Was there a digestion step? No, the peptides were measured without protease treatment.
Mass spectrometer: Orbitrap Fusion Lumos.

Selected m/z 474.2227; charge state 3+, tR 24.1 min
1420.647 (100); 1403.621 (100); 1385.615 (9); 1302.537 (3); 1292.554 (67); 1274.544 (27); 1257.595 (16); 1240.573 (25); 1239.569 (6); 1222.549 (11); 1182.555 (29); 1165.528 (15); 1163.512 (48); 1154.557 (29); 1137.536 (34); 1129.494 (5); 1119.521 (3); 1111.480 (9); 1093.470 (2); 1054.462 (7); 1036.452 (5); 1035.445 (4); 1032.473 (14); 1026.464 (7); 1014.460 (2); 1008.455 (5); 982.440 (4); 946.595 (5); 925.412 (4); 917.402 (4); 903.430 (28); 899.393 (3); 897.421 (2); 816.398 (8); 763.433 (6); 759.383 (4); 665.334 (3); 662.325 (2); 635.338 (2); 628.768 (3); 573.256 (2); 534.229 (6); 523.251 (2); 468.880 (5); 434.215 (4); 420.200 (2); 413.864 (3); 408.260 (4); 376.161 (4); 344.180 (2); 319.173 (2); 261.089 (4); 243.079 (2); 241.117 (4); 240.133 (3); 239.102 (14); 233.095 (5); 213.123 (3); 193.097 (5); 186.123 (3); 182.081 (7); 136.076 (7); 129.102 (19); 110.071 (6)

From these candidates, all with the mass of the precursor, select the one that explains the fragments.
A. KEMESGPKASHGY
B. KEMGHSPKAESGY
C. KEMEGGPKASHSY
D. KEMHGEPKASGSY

Candidate A. The number of matched b and y ions is 14 for A, 7 for B, 6 for C and 5 for D.

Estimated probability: 0.99
Peak identities:
m/z 110.071: imm H
m/z 136.076: imm Y
m/z 182.081: y1
m/z 233.095: int EM-CO
m/z 239.102: y2
m/z 240.133: b2-H2O
m/z 241.117: b2-NH3
m/z 243.079: int EM-H2O
m/z 261.089: int EM
m/z 376.161: y3
m/z 523.251: b10^2+
m/z 534.229: y5
m/z 573.256: y11-H2O^2+
m/z 662.325: y6
m/z 759.383: y7
m/z 816.398: y8
m/z 903.430: y9
m/z 1014.460: y10-H2O
m/z 1032.473: y10
m/z 1154.557: a11
m/z 1163.512: y11
m/z 1165.528: b11-NH3
m/z 1182.555: b11
m/z 1222.549: b12-NH3
m/z 1239.569: b12
m/z 1274.544: y12-H2O
m/z 1292.554: y12
m/z 1420.647: prec